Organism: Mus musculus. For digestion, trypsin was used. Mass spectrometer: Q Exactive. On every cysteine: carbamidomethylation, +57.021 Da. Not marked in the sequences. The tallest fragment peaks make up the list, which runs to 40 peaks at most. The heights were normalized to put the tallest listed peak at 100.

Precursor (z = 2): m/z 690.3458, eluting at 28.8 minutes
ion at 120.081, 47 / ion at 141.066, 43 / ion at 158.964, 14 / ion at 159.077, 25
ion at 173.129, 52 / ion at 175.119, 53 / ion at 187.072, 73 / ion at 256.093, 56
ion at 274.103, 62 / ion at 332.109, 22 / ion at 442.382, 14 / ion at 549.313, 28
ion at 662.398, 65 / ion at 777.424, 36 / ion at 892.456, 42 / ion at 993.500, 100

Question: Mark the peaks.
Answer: 175.119 y1 | 549.313 y4 | 662.398 y5 | 777.424 y6 | 892.456 y7 | 993.500 y8 | 187.072 b2 | 274.103 b3 | 256.093 b3-H2O | 159.077 a2 | 332.109 TDD internal | 120.081 imm(F)

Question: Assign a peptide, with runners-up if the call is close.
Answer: ADSLTDDINFLR
Assignment confidence: 0.99

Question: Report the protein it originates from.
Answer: Keratin, type II cytoskeletal 6A (Krt6a, P50446), residues 277 to 288.

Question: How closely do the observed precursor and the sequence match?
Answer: The theoretical m/z is 690.3437, which gives an error of +3.0 ppm.

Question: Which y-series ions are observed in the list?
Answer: y1, y4, y5, y6, y7 and y8.

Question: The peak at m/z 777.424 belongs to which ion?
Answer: The peak at m/z 777.424 is the ion y6, which here means the last 6 residues (DINFLR), charge 1+.